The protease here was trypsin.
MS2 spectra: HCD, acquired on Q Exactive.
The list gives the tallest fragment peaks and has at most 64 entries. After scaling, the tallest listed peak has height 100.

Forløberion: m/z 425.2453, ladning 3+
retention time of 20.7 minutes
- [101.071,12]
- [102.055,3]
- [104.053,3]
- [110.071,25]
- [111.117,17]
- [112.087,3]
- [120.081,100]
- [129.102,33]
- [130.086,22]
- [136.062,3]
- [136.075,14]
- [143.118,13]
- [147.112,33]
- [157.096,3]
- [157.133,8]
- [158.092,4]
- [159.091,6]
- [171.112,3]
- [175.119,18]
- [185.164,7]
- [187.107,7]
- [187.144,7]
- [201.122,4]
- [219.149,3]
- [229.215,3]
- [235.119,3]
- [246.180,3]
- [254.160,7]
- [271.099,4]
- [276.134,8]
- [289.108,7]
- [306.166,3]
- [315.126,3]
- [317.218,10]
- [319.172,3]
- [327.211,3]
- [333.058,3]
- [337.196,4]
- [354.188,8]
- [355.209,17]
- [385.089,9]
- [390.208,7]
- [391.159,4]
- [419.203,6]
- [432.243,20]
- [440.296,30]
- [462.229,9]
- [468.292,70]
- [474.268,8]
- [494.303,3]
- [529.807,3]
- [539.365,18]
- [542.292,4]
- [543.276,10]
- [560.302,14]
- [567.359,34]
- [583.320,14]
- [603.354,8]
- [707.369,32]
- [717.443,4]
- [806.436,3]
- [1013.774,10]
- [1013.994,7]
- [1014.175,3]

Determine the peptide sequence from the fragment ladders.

Since the precursor at m/z 425.2453 has charge 3+, its neutral mass is 1272.714 Da.

Reading the y ions from the C-terminus, with water plus a proton (19.018) as the start:
y1 147.112: +128.094 = K
y2 246.180: +99.068 = V
y3 317.218: +71.038 = A
y4 432.243: +115.025 = D
y5 560.302: +128.059 = Q
y6 707.369: +147.067 = F
y7 806.436: +99.067 = V
MH+ minus the last y ion: 467.29 = a gap of unknown composition

Beginning at a proton (1.007), read the b ions from the N-terminus:
b2 254.160: +253.153 = possibly P + R (order not shown)
b3 355.209: +101.049 = T
b4 468.292: +113.083 = L/I
b5 567.359: +99.067 = V

These singly charged ions give only part of the sequence: [253.153 Da]TLVFQDAVK. I and L are not distinguished.

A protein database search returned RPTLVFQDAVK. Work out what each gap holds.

- RP: calculated 253.154, observed 253.153
The whole peptide comes to 1272.719 Da, against 1272.714 measured.

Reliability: 99%
Matched peaks: {"147.112": "y1", "246.180": "y2", "317.218": "y3", "432.243": "y4", "560.302": "y5", "707.369": "y6", "354.188": "y6++", "806.436": "y7", "254.160": "b2", "355.209": "b3", "468.292": "b4", "567.359": "b5", "129.102": "y1-H2O", "130.086": "y1-NH3", "542.292": "y5-H2O", "543.276": "y5-NH3", "337.196": "b3-H2O", "327.211": "a3", "440.296": "a4", "539.365": "a5", "143.118": "int AV-CO", "171.112": "int AV", "276.134": "int FQ", "315.126": "int QDA", "391.159": "int FQD", "101.071": "imm Q", "112.087": "imm R-NH3", "120.081": "imm F"}